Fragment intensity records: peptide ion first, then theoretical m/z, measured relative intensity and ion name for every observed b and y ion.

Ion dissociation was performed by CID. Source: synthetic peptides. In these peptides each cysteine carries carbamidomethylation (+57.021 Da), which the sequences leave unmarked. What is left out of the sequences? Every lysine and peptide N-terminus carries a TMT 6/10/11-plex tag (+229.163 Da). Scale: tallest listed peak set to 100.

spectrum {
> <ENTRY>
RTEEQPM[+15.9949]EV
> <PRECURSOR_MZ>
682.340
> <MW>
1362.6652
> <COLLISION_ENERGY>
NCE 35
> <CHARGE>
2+
m/z	int	label
247.129	1.0	y2
373.206	4.0	b4^2+
386.271	5.0	b1
394.164	5.0	y3
437.235	15.0	b5^2+
485.761	13.0	b6^2+
487.319	2.0	b2
491.217	44.0	y4
559.279	26.0	b7^2+
616.362	14.0	b3
619.276	8.0	y5
623.800	100.0	b8^2+
745.404	35.0	b4
873.463	71.0	b5
1117.551	3.0	b7
}

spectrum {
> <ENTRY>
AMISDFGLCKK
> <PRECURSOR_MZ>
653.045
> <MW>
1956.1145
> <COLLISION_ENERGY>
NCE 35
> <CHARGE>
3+
m/z	int	label
301.207	6.0	b1
367.270	2.0	y2^2+
376.276	6.0	y1
432.248	9.0	b2
447.286	6.0	y3^2+
503.828	4.0	y4^2+
532.339	6.0	y5^2+
545.332	7.0	b3
605.873	100.0	y6^2+
632.364	6.0	b4
663.386	2.0	y7^2+
706.902	8.0	y8^2+
733.534	3.0	y2
747.391	39.0	b5
763.444	10.0	y9^2+
791.430	6.0	b10^2+
828.965	17.0	y10^2+
893.564	7.0	y3
894.459	4.0	b6
951.481	4.0	b7
1063.670	2.0	y5
1064.565	3.0	b8
1210.738	1.0	y6
}

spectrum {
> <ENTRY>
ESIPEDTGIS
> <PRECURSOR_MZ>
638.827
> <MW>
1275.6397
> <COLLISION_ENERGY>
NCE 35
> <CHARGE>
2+
m/z	int	label
492.230	6.2	y5
559.329	100.0	b3
621.273	12.5	y6
718.325	87.5	y7
785.424	6.2	b5
900.451	6.2	b6
1001.499	12.5	b7
1058.520	87.5	b8
}

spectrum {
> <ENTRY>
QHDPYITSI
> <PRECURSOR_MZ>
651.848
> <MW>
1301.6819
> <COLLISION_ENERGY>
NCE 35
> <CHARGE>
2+
m/z	int	label
219.134	3.8	y2
320.182	15.1	y3
354.187	5.7	b4^2+
358.229	3.8	b1
433.266	5.7	y4
435.719	94.3	b5^2+
492.261	100.0	b6^2+
495.288	13.2	b2
542.785	81.2	b7^2+
586.301	47.2	b8^2+
610.315	79.2	b3
693.382	34.0	y6
707.367	1.9	b4
808.409	3.8	y7
870.431	28.3	b5
945.468	22.6	y8
983.515	83.0	b6
1084.562	3.8	b7
}

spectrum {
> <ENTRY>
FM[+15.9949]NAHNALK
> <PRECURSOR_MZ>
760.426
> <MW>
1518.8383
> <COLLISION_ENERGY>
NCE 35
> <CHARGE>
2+
m/z	int	label
376.276	100.0	y1
377.239	43.8	b1
423.710	4.2	b5^2+
441.772	4.2	y6^2+
480.732	8.3	b6^2+
489.360	66.7	y2
498.793	4.2	y7^2+
516.250	10.4	b7^2+
524.274	16.7	b2
560.397	58.3	y3
572.311	20.8	y8^2+
572.792	8.3	b8^2+
638.317	27.1	b3
674.440	100.0	y4
709.354	83.3	b4
811.499	85.4	y5
846.413	35.4	b5
882.536	29.2	y6
960.456	25.0	b6
996.579	33.3	y7
1031.493	41.7	b7
1143.614	25.0	y8
1144.577	68.8	b8
}

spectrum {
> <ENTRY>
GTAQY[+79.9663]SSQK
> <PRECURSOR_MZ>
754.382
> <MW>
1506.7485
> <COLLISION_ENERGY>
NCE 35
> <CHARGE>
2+
m/z	int	label
287.192	8.0	b1
376.276	100.0	y1
388.239	29.0	b2
459.276	34.0	b3
461.218	3.0	y5^2+
504.334	21.0	y2
525.247	4.0	y6^2+
587.335	25.0	b4
591.366	28.0	y3
611.289	8.0	y8^2+
678.398	39.0	y4
830.365	21.0	b5
917.397	8.0	b6
921.428	24.0	y5
1004.429	12.0	b7
1049.487	10.0	y6
1120.524	39.0	y7
1132.487	31.0	b8
1221.571	14.0	y8
}